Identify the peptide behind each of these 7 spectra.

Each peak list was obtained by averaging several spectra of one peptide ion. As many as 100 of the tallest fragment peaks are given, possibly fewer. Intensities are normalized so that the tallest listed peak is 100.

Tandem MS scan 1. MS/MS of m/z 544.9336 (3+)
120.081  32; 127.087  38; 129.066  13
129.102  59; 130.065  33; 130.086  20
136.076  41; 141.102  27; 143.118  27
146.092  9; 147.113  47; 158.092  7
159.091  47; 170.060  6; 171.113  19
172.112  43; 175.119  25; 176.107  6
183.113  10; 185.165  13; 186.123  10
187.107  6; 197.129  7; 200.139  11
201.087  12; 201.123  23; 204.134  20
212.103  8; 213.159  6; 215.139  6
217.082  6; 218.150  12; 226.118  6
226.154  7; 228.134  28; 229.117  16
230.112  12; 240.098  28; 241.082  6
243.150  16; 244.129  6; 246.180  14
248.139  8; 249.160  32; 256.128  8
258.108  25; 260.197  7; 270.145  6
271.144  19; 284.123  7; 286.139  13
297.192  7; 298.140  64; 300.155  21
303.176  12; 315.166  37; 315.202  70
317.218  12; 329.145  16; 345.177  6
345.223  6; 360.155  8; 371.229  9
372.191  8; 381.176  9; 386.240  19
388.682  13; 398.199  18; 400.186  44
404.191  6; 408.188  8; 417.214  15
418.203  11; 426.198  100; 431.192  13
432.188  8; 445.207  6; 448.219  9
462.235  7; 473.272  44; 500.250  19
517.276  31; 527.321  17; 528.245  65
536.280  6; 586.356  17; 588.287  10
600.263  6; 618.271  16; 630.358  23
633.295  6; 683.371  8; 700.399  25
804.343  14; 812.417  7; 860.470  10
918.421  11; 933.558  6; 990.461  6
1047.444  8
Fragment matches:
| m/z | ion |
|---|---|
| 147.113 | y1 +K |
| 218.150 | y2 +A |
| 315.202 | y3 +P |
| 386.240 | y4 +A |
| 473.272 | y5 +S |
| 586.356 | y6 +L |
| 700.399 | y7 +N |
| 217.082 | b2 +TN[+0.9840] |
| 345.177 | b3 +K |
| 618.271 | b6 +GSE |
| 1047.444 | b9 +WEN |
| 129.102 | y1-H2O |
| 130.086 | y1-NH3 |
| 200.139 | y2-H2O |
| 201.123 | y2-NH3 |
| 297.192 | y3-H2O |
| 228.134 | y5-H2O^2 |
| 683.371 | y7-NH3 |
| 812.417 | y8-NH3 |
| 600.263 | b6-H2O |
| 256.128 | int SAP |
| 315.166 | int NLS |
| 159.091 | Imm-W |
Possible peptides:
- TN[+0.9840]KGSEWENLSAPAK, 0.99

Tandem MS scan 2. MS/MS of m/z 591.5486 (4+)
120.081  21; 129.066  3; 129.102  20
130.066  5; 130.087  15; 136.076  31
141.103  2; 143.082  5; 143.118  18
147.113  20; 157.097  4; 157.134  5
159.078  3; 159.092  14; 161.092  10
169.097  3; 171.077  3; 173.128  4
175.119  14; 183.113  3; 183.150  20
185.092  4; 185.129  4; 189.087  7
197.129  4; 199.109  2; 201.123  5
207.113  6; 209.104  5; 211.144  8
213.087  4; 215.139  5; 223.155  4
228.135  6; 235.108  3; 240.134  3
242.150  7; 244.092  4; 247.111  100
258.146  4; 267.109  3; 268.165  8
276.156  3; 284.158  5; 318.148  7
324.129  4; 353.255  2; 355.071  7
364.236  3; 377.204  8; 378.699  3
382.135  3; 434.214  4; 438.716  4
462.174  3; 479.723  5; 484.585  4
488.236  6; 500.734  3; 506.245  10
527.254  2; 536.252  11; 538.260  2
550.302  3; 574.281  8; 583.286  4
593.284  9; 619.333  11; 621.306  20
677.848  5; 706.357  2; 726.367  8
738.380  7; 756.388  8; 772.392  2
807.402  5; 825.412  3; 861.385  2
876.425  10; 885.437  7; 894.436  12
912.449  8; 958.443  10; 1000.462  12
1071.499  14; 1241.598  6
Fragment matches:
| m/z | ion |
|---|---|
| 147.113 | y1 +K |
| 276.156 | y2 +E |
| 377.204 | y3 +T |
| 506.245 | y4 +E |
| 619.333 | y5 +I |
| 756.388 | y6 +H |
| 378.699 | y6^2 |
| 885.437 | y7 +E |
| 1000.462 | y8 +D |
| 500.734 | y8^2 |
| 1071.499 | y9 +A |
| 536.252 | y9^2 |
| 1241.598 | y11 +GL |
| 621.306 | y11^2 |
| 677.848 | y12^2 +L |
| 484.585 | y13^3 +P |
| 189.087 | b2 +TS |
| 738.380 | b7 |
| 825.412 | b8 +S |
| 912.449 | b9 +S |
| 129.102 | y1-H2O |
| 130.087 | y1-NH3 |
| 258.146 | y2-H2O |
| 488.236 | y4-H2O |
| 434.214 | y7-H2O^2 |
| 171.077 | b2-H2O |
| 284.158 | b3-H2O |
| 807.402 | b8-H2O |
| 894.436 | b9-H2O |
| 161.092 | a2 |
| 242.150 | int GLA |
| 268.165 | int PLG |
| 324.129 | int HAN[+0.9840] |
| 364.236 | int LLH |
| 382.135 | int DEH |
Possible peptides:
- TSLLHAN[+0.9840]SSPLGLADEHIETEK, 0.99

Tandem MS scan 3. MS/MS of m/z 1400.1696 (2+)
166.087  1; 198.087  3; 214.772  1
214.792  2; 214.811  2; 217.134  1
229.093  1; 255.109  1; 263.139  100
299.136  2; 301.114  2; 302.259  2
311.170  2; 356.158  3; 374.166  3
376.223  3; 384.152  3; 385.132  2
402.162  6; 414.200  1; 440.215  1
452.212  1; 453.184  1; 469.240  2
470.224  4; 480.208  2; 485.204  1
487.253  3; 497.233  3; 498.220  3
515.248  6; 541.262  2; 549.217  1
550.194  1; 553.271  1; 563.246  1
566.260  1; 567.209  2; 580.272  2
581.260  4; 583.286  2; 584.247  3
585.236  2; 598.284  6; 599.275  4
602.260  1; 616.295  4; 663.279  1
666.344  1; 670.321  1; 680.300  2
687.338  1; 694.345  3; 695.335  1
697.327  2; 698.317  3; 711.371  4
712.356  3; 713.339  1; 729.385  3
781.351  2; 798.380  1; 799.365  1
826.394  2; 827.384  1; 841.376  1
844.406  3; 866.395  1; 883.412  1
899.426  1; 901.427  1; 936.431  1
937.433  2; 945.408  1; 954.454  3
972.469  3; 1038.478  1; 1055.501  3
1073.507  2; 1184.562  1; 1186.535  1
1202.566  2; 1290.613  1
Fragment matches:
| m/z | ion |
|---|---|
| 166.087 | y1 +F |
| 263.139 | y2 +P |
| 376.223 | y3 +I |
| 402.162 | b4 |
| 515.248 | b5 +L |
| 616.295 | b6 +T |
| 729.385 | b7 +L |
| 844.406 | b8 +D |
| 901.427 | b9 +G |
| 972.469 | b10 +A |
| 1073.507 | b11 +T |
| 255.109 | b3-H2O |
| 384.152 | b4-H2O |
| 385.132 | b4-NH3 |
| 497.233 | b5-H2O |
| 498.220 | b5-NH3 |
| 598.284 | b6-H2O |
| 711.371 | b7-H2O |
| 712.356 | b7-NH3 |
| 826.394 | b8-H2O |
| 827.384 | b8-NH3 |
| 883.412 | b9-H2O |
| 954.454 | b10-H2O |
| 1055.501 | b11-H2O |
| 1202.566 | b12-H2O |
| 374.166 | a4 |
| 487.253 | a5 |
| 229.093 | int NN |
| 301.114 | int GNE |
| 414.200 | int GNEL |
Possible peptides:
- TGNELTLDGATFSAETTLNNGTNTIPF, 0.90

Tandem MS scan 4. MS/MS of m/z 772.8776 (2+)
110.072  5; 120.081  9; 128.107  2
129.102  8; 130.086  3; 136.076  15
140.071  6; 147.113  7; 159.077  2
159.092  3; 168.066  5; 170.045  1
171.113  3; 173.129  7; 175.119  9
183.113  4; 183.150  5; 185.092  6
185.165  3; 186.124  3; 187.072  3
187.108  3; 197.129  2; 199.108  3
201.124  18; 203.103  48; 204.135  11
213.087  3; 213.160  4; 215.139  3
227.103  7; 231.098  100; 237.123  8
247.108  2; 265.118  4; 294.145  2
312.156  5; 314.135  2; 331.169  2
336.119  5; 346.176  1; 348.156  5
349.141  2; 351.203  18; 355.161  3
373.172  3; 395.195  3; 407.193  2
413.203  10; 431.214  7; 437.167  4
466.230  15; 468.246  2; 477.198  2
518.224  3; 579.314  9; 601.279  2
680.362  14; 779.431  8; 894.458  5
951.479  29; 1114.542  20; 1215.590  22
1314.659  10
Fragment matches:
| m/z | ion |
|---|---|
| 147.113 | y1 +K |
| 204.135 | y2 +G |
| 351.203 | y3 +F |
| 466.230 | y4 +D |
| 579.314 | y5 +L |
| 680.362 | y6 +T |
| 779.431 | y7 +V |
| 894.458 | y8 +D |
| 951.479 | y9 +G |
| 1114.542 | y10 +Y |
| 1215.590 | y11 +T |
| 1314.659 | y12 +V |
| 231.098 | b2 +TE |
| 431.214 | b4 +VT |
| 129.102 | y1-H2O |
| 130.086 | y1-NH3 |
| 186.124 | y2-H2O |
| 187.108 | y2-NH3 |
| 213.087 | b2-H2O |
| 312.156 | b3-H2O |
| 413.203 | b4-H2O |
| 203.103 | a2 |
| 173.129 | int VT-CO |
| 183.113 | int VT-H2O |
| 197.129 | int TL-H2O |
| 201.124 | int VT |
| 215.139 | int TL |
| 237.123 | int TY-CO |
| 247.108 | int TY-H2O |
| 265.118 | int TY |
| 336.119 | int YGD |
| 373.172 | int GDVT |
| 437.167 | int TYGD |
| 120.081 | Imm-F |
| 136.076 | Imm-Y |
Possible peptides:
- TEVTYGDVTLDFGK, 0.99

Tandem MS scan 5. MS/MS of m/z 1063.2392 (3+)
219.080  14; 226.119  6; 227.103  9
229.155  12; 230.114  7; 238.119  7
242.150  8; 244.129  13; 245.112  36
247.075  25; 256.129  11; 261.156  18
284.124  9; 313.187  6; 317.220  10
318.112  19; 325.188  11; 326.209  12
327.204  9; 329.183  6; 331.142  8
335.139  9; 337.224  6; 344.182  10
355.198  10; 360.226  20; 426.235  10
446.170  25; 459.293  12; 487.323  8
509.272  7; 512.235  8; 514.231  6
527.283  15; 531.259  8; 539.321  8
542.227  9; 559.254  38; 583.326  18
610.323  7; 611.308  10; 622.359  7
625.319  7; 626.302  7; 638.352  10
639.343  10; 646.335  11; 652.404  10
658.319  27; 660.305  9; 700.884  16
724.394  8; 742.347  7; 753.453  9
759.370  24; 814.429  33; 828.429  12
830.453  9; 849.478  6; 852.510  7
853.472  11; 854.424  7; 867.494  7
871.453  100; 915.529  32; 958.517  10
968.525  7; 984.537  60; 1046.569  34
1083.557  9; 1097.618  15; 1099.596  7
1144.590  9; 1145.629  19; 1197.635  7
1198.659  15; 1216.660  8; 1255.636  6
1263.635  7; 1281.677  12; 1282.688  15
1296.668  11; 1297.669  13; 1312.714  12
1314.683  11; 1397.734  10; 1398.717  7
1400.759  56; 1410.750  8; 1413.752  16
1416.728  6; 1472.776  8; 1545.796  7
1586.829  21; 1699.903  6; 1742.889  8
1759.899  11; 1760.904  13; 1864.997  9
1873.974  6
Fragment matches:
| m/z | ion |
|---|---|
| 317.220 | y3 +LGK |
| 487.323 | y5 +GL |
| 915.529 | y10 |
| 1046.569 | y11 +M |
| 1145.629 | y12 +V |
| 1216.660 | y13 +A |
| 1545.796 | y16 +EIS |
| 646.335 | b6 |
| 830.453 | b8 +LA |
| 958.517 | b9 +Q |
| 1144.590 | b10 +W |
| 1472.776 | b13 +SQL |
| 1198.659 | y13-H2O |
| 849.478 | y18-H2O^2 |
Possible peptides:
- TTTTQLLAQWSQLLGEISAVMGTVGNGLLGK, 0.90

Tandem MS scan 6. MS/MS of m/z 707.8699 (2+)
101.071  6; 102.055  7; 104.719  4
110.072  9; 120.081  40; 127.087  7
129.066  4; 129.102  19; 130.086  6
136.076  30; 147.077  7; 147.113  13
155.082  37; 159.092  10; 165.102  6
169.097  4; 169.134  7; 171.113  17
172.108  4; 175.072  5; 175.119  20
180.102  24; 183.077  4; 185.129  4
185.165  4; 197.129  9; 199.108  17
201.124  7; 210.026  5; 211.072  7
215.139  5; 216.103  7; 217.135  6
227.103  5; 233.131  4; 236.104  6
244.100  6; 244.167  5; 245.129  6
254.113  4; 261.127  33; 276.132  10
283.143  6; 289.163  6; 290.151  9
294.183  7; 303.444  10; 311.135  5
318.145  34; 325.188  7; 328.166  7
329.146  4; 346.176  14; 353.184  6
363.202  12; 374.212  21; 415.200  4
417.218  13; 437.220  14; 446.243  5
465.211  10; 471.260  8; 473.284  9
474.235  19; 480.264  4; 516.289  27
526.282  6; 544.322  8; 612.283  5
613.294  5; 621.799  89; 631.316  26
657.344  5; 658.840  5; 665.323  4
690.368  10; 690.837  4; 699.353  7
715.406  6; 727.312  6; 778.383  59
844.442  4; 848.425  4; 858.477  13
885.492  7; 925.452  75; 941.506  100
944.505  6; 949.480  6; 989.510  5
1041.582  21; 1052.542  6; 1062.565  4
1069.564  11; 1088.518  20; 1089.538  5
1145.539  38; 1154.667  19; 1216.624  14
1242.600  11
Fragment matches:
| m/z | ion |
|---|---|
| 175.119 | y1 +R |
| 473.284 | y4 +NAI |
| 715.406 | y6 +LE |
| 844.442 | y7 +E |
| 941.506 | y8 +P |
| 471.260 | y8^2 |
| 1069.564 | y9 +Q |
| 1216.624 | y10 +F |
| 657.344 | y11^2 +P |
| 199.108 | b2 +TP |
| 346.176 | b3 +F |
| 474.235 | b4 +Q |
| 1052.542 | y9-NH3 |
| 526.282 | y9-H2O^2 |
| 328.166 | b3-H2O |
| 171.113 | a2 |
| 446.243 | a4 |
| 699.353 | p-NH3^2 |
| 101.071 | Imm-Q |
| 102.055 | Imm-E |
| 120.081 | Imm-F |
Possible peptides:
- TPFQPELENAIR, 0.99

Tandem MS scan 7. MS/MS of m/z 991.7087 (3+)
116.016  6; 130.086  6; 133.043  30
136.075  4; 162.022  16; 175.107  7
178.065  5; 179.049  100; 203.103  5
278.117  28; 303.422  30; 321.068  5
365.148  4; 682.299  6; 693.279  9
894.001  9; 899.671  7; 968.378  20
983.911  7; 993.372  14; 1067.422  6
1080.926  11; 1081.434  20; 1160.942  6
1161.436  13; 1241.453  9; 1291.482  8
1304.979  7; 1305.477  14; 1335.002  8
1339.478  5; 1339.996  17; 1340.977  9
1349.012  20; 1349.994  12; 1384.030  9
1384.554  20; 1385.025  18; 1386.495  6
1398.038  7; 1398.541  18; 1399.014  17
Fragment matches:
| m/z | ion |
|---|---|
| 179.049 | y1 +C[+57.0215] |
| 278.117 | y2 +V |
| 365.148 | y3 +S |
| 203.103 | b2 +TT |
| 682.299 | b5 +YC[+57.0215]R |
| 968.378 | b15^2 |
| 1080.926 | b17^2 +PQ |
| 1160.942 | b18^2 +C[+57.0215] |
| 1304.979 | b20^2 +C[+57.0215]Q |
| 1398.038 | b22^2 +SV |
| 1339.996 | b21-NH3^2 |
| 175.107 | a2 |
| 133.043 | Imm-C(cam) |
| 136.075 | Imm-Y |
| 1081.434 | b17^2 M+1 |
| 1161.436 | b18^2 M+1 |
| 1305.477 | b20^2 M+1 |
| 1398.541 | b22^2 M+1 |
Possible peptides:
- TTYC[+57.0215]RPSC[+57.0215]C[+57.0215]VSSC[+57.0215]C[+57.0215]RPQC[+57.0215]C[+57.0215]QSVC[+57.0215], 0.90

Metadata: Organism of origin: Escherichia coli. Ion dissociation was performed by HCD.